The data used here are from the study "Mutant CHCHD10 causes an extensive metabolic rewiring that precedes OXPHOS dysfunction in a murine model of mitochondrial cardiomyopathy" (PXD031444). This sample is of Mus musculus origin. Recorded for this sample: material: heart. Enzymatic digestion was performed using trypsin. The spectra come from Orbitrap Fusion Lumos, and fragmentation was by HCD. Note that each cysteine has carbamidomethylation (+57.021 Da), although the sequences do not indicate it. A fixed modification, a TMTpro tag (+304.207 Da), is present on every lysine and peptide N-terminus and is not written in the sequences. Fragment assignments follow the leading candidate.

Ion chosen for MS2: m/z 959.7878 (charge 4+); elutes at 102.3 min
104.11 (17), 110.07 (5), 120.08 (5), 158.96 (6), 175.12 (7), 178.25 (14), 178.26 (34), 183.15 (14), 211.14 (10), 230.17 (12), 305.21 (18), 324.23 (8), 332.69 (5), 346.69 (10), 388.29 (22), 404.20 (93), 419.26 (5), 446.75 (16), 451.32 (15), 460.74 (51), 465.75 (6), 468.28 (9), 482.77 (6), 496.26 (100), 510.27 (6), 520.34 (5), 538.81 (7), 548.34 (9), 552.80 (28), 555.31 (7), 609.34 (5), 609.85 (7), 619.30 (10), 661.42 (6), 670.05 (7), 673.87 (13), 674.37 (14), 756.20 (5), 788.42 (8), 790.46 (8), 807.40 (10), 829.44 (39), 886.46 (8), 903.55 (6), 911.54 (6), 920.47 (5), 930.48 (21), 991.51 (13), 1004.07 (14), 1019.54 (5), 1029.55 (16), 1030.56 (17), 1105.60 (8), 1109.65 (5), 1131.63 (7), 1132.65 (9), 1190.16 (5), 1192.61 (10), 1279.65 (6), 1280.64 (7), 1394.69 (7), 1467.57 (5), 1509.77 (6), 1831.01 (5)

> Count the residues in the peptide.
The peptide has 28 residues.

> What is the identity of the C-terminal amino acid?
Arginine (R)

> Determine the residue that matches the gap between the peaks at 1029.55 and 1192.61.
The two peaks differ by 163.06; this matches tyrosine (Y), residue mass 163.06.

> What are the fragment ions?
[(175.12, "y1 +R"), (619.30, "y5"), (829.44, "y7 +PI"), (930.48, "y8 +T"), (465.75, "y8++"), (1029.55, "y9 +V"), (1192.61, "y10 +Y"), (1279.65, "y11 +S"), (468.28, "b1 +Y"), (555.31, "b2 +S"), (346.69, "b3++ +H"), (807.40, "b4 +D"), (404.20, "b4++"), (920.47, "b5 +I"), (460.74, "b5++"), (991.51, "b6 +A"), (496.26, "b6++"), (552.80, "b7++ +L"), (609.34, "b8++ +L"), (673.87, "b9++ +E"), (1004.07, "b12++ +LDK"), (183.15, "int. PL-CO"), (211.14, "int. PL"), (324.23, "int. PLI"), (520.34, "int. DK-CO"), (548.34, "int. DK"), (661.42, "int. LDK"), (790.46, "int. ELDK"), (110.07, "immonium H"), (305.21, "whole tag"), (609.85, "b8++ isotope"), (674.37, "b9++ isotope"), (1030.56, "y9 isotope"), (1280.64, "y11 isotope")]

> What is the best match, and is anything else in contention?
YSHDIALLELDKPLILNSYVTPICVANR
Probability: 99%

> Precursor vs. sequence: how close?
Theoretical m/z = 959.7874, thus error = +0.5 ppm.

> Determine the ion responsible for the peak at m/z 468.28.
m/z 468.28 is due to b1, that is, the first residue (Y), charge 1+.

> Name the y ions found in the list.
y1, y5, y7, y8, y9, y10 and y11.

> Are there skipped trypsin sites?
No missed sites.